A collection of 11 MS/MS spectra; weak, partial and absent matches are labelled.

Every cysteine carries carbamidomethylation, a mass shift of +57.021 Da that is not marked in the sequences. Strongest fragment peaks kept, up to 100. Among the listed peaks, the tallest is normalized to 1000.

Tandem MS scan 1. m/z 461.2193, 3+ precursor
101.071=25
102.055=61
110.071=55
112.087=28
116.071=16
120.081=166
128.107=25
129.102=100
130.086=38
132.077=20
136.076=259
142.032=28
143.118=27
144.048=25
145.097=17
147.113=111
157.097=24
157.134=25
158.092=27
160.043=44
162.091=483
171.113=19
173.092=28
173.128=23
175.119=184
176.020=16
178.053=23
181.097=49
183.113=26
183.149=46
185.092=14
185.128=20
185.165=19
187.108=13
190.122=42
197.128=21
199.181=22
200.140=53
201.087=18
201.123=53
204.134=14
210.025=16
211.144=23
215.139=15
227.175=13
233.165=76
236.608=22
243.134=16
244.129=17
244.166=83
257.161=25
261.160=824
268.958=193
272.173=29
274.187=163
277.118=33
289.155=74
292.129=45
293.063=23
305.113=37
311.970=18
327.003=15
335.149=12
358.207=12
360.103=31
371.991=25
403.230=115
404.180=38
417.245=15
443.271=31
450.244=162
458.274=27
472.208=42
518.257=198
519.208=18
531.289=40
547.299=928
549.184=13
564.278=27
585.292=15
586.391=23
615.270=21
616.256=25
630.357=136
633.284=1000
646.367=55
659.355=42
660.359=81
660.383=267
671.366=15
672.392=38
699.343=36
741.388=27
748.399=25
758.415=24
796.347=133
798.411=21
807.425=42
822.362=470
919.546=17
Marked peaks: 175.119 (y1), 274.187 (y2), 518.257 (y4), 633.284 (y5), 261.160 (b2), 158.092 (y1-17), 257.161 (y2-17), 615.270 (y5-18), 616.256 (y5-17), 233.165 (a2), 360.103 (int. DED), 102.055 (imm. E), 112.087 (imm. R-17), 120.081 (imm. F)
Candidates, best first:
#1 LFDEMLDEDVR | very low

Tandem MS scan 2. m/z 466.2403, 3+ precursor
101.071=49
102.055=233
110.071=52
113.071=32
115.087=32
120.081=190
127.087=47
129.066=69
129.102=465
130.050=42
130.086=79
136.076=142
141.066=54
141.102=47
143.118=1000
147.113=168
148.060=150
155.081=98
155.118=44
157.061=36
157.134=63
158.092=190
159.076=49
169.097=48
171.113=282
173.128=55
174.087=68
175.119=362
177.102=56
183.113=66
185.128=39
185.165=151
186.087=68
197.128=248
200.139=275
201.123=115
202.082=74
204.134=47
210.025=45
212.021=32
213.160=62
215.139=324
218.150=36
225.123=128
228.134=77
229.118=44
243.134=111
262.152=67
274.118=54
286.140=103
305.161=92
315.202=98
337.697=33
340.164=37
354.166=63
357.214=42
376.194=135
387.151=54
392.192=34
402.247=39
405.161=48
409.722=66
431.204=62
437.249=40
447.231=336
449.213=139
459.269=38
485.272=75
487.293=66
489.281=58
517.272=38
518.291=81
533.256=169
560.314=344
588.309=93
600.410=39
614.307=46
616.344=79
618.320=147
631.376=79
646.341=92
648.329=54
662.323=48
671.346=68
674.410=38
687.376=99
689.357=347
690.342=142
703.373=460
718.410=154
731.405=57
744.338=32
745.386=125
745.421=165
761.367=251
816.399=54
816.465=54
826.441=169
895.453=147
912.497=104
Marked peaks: 147.113 (y1), 588.309 (y5), 376.194 (y6(2+)), 648.329 (y11(2+)), 533.256 (b5), 646.341 (b6), 129.102 (y1-18), 130.086 (y1-17), 136.076 (imm. Y)
Candidates, best first:
#1 TTKSDIYWASPK | low

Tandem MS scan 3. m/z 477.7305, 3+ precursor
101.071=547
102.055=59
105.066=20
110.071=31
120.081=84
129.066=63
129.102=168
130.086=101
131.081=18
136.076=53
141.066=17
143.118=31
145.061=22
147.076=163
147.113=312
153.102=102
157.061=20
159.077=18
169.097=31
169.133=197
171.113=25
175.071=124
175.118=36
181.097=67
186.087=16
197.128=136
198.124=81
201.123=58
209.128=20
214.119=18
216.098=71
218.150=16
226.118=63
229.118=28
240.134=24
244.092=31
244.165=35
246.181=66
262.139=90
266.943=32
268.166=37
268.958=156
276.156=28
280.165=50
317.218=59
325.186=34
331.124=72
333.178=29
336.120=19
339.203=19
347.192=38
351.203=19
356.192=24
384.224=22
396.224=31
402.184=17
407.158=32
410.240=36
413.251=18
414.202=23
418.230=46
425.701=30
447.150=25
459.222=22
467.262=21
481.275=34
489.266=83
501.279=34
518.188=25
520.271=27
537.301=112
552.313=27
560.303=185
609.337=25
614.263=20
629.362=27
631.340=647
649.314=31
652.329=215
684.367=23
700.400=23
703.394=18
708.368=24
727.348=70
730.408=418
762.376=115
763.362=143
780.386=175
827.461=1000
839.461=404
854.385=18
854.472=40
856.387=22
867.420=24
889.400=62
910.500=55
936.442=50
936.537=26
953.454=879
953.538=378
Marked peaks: none
Candidates, best first: unassigned

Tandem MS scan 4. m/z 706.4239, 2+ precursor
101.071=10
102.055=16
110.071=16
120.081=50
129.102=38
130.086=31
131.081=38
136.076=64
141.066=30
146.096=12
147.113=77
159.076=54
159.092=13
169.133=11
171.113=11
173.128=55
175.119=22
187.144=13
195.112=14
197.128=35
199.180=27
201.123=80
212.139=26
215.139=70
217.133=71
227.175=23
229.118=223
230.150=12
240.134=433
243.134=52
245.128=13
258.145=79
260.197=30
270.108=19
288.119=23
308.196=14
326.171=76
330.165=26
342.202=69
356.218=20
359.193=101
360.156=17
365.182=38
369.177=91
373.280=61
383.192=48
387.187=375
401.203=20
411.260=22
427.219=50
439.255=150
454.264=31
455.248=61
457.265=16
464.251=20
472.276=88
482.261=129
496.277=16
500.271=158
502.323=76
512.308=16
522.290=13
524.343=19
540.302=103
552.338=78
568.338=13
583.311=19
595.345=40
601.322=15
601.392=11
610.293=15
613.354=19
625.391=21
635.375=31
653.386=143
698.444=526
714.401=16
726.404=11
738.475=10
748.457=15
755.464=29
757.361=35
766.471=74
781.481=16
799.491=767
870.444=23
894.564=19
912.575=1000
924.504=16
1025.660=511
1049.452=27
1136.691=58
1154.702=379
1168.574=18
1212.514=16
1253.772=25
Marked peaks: 147.113 (y1), 260.197 (y2), 373.280 (y3), 502.323 (y4), 601.392 (y5), 698.444 (y6), 799.491 (y7), 912.575 (y8), 1025.660 (y9), 1154.702 (y10), 1253.772 (y11), 159.076 (b2), 258.145 (b3), 387.187 (b4), 500.271 (b5), 613.354 (b6), 714.401 (b7), 129.102 (y1-18), 130.086 (y1-17), 781.481 (y7-18), 894.564 (y8-18), 1136.691 (y10-18), 141.066 (b2-18), 240.134 (b3-18), 369.177 (b4-18), 482.261 (b5-18), 595.345 (b6-18), 131.081 (a2), 230.150 (a3), 359.193 (a4), 472.276 (a5), 169.133 (int. PV-28), 173.128 (int. TV-28), 187.144 (int. IT-28), 197.128 (int. PV), 199.180 (int. II-28), 201.123 (int. TV), 215.139 (int. IT), 227.175 (int. II), 229.118 (int. VE), 243.134 (int. EI), 326.171 (int. PVE), 330.165 (int. TVE), 342.202 (int. VEI), 356.218 (int. EII), 411.260 (int. ITPV), 427.219 (int. TPVE), 439.255 (int. PVEL), 457.265 (int. EIIT), 552.338 (int. PVELI), 102.055 (imm. E)
Candidates, best first:
#1 GTVEIITPVELIK | very high

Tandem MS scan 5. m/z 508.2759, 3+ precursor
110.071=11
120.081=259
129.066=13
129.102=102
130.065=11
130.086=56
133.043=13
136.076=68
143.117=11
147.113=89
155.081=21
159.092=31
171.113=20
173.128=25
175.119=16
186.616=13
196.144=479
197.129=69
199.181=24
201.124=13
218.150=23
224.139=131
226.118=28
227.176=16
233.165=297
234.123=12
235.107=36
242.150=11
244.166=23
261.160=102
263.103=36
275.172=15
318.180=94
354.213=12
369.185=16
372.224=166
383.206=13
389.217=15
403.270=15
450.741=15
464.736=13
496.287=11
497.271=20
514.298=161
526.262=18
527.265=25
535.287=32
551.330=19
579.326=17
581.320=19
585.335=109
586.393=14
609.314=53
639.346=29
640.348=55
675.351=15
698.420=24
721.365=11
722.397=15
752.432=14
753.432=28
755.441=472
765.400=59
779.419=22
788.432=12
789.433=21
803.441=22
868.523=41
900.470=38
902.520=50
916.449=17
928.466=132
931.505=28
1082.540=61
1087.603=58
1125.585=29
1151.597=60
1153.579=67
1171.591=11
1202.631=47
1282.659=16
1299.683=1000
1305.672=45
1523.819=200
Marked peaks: none
Candidates, best first: no reliable match

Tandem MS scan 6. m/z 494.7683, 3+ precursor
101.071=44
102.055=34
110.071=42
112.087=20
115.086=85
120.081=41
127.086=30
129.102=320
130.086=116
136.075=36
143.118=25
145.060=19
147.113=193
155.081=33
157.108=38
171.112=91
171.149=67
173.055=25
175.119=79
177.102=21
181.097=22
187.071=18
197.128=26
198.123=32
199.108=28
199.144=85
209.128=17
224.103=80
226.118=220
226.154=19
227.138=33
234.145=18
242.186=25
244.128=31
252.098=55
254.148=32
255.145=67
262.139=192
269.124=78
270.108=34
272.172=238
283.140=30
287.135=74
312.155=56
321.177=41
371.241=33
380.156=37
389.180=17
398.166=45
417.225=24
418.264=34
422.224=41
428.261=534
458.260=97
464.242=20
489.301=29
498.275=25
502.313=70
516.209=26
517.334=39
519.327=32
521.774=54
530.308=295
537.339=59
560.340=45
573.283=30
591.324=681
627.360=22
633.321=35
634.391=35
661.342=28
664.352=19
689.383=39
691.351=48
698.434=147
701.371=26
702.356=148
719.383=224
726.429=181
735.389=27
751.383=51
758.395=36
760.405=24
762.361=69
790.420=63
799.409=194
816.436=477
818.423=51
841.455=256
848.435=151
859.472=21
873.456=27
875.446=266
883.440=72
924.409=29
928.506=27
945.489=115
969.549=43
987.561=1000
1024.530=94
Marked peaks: none
Candidates, best first: unknown

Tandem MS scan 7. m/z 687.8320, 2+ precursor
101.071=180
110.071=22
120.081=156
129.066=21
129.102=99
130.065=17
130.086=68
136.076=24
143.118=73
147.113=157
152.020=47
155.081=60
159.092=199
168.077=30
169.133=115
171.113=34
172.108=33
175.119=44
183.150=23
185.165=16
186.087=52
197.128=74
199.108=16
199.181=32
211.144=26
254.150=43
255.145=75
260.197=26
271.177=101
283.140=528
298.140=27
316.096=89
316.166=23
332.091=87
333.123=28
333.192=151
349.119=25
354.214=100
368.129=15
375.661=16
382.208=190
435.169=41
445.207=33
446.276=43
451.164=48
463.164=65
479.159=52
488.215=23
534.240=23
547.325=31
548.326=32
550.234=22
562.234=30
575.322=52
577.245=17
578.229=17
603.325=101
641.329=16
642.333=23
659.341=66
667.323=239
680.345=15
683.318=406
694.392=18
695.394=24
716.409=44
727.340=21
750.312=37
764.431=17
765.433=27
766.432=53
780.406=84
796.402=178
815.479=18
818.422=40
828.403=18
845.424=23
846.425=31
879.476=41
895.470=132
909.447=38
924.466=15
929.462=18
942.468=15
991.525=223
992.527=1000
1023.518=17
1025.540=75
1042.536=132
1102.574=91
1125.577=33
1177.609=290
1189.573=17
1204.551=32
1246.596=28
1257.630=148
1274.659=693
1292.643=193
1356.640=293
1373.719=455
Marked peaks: none
Candidates, best first: no peptide assigned

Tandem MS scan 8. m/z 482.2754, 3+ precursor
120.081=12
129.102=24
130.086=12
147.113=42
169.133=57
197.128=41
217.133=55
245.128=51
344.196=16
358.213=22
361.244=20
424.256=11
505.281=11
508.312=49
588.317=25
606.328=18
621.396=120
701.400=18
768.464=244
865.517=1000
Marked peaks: none
Candidates, best first: unidentified

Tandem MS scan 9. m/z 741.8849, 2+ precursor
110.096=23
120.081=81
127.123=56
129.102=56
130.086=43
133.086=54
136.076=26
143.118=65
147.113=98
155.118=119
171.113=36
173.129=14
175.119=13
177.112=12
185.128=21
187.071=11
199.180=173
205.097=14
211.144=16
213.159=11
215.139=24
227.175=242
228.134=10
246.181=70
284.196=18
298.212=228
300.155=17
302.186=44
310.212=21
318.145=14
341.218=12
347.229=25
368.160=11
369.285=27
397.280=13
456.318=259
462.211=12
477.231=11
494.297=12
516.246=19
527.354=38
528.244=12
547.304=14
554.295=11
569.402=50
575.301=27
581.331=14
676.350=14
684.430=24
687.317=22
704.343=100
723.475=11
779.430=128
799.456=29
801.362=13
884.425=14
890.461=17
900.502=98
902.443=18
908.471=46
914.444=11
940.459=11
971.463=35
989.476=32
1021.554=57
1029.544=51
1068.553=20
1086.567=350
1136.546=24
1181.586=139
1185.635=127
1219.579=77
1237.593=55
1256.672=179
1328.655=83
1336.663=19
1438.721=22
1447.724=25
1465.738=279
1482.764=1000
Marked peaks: none
Candidates, best first: unknown

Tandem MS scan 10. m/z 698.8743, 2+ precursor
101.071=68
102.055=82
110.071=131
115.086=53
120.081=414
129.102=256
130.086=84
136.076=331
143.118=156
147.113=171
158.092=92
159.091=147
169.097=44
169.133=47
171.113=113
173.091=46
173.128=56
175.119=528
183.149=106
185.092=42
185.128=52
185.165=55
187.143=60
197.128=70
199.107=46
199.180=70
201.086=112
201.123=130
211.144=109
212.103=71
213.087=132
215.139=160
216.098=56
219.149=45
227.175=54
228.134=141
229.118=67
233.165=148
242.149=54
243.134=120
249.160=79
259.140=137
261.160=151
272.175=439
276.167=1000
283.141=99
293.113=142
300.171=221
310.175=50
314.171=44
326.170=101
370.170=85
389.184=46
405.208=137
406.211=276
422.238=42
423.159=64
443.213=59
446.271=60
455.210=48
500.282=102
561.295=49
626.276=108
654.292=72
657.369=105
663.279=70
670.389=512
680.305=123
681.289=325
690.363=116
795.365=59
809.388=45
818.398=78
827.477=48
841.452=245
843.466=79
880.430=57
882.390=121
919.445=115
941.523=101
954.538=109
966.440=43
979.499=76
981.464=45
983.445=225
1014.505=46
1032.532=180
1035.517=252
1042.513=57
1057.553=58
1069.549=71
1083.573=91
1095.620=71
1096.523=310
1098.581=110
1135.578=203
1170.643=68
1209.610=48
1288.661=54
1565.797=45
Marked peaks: 175.119 (y1), 500.282 (y4), 670.389 (y6), 841.452 (y8), 954.538 (y9), 1083.573 (y10), 201.086 (b2), 314.171 (b3), 443.213 (b4), 158.092 (y1-17), 173.091 (a2), 690.363 (precursor-17(2+)), 102.055 (imm. E)
Candidates, best first:
#1 AEIELGNGLPEVR | high

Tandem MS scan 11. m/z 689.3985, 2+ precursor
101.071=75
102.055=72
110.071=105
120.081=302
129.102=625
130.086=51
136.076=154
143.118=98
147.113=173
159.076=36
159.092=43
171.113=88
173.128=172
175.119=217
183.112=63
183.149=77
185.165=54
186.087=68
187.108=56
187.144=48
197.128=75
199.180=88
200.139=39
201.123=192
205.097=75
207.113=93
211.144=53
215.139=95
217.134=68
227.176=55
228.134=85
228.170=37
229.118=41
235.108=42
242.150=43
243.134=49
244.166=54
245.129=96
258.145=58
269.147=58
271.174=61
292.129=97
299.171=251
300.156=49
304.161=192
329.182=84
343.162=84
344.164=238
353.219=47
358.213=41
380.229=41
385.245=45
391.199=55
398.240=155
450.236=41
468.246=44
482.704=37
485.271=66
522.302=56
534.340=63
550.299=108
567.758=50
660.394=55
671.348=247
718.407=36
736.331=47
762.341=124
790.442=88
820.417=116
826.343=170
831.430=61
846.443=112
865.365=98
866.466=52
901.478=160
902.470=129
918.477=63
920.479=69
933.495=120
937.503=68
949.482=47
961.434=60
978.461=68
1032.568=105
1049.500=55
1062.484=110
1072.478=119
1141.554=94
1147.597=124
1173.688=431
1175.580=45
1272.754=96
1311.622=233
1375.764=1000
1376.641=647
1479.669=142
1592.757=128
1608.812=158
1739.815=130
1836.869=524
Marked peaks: none
Candidates, best first: unidentified

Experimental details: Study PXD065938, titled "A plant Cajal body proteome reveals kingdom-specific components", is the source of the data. Species of origin: Nicotiana benthamiana. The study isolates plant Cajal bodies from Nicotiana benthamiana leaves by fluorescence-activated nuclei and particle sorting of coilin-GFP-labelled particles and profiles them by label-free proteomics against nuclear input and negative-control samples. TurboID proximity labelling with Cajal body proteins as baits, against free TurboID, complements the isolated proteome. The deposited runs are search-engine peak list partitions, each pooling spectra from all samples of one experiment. Digestion protease: trypsin. Fragments with a clear isotope pattern were recalculated as singly charged ions.